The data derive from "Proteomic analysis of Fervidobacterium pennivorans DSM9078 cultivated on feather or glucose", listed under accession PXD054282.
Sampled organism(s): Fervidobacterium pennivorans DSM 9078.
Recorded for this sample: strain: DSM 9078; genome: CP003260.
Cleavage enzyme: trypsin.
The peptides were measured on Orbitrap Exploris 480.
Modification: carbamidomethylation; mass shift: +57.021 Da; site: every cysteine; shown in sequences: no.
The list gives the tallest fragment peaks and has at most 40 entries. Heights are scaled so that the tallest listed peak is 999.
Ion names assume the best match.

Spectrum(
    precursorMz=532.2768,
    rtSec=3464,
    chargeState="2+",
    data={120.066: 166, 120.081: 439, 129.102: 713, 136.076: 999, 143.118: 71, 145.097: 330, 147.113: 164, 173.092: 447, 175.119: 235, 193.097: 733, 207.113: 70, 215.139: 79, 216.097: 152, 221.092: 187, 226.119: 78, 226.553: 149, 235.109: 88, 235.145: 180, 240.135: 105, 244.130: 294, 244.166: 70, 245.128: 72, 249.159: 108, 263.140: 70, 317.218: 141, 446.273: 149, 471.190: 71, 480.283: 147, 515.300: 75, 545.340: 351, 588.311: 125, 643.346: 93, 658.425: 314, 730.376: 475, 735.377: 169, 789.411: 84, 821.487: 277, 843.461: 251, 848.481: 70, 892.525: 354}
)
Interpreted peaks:
m/z 147.113: y(1) +K
m/z 317.218: y(3) +GL
m/z 480.283: y(4) +Y
m/z 643.346: y(5) +Y
m/z 730.376: y(6) +S
m/z 843.461: y(7) +I
m/z 221.092: b(2) +GY
m/z 129.102: y(1)-H2O
m/z 193.097: a(2)
m/z 471.190: int SYYG
m/z 136.076: immonium Y
Peptide call: GYISYYGLK, very high
Modified residues: none
Theoretical neutral mass: 1062.5386 Da
Intensity explained: 43%
Backbone bonds with an ion: 6 of 8
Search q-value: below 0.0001
Measured neutral mass: 1062.539 Da
Termini: one end was not made by the enzyme